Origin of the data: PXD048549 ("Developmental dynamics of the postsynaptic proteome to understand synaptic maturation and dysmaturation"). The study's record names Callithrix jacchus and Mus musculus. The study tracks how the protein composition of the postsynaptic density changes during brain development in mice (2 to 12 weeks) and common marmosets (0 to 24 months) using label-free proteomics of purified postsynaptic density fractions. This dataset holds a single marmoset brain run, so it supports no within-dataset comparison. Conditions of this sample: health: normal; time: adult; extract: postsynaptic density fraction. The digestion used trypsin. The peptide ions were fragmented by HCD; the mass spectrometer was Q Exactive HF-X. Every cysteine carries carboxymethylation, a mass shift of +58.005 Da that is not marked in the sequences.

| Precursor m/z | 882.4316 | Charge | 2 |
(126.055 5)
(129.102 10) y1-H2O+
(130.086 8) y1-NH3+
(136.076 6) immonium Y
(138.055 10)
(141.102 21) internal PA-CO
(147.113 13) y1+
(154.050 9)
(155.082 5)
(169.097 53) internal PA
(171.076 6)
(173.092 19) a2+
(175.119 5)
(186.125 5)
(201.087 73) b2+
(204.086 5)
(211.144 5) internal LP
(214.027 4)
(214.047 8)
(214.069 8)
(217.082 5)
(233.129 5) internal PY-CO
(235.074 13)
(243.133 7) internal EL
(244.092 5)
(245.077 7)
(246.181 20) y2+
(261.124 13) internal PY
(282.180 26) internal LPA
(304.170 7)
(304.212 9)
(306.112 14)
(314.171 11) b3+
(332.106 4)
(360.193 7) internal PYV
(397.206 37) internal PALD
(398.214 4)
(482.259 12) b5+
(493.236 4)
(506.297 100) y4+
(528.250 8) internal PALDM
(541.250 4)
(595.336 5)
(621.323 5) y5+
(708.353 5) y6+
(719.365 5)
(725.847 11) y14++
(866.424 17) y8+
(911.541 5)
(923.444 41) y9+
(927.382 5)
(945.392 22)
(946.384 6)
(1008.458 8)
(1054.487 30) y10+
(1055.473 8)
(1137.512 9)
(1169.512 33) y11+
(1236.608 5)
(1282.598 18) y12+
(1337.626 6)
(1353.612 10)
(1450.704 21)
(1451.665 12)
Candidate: AELPALDMGGTSDPYVK
Confidence: confident
Competing matches: -
Formula: C77H122N18O27S
Calculated monoisotopic mass: 1762.8448 Da
Precursor mass error: +2.2 ppm
Observed mass: 1762.849 Da
Cleavage: one end was not made by the enzyme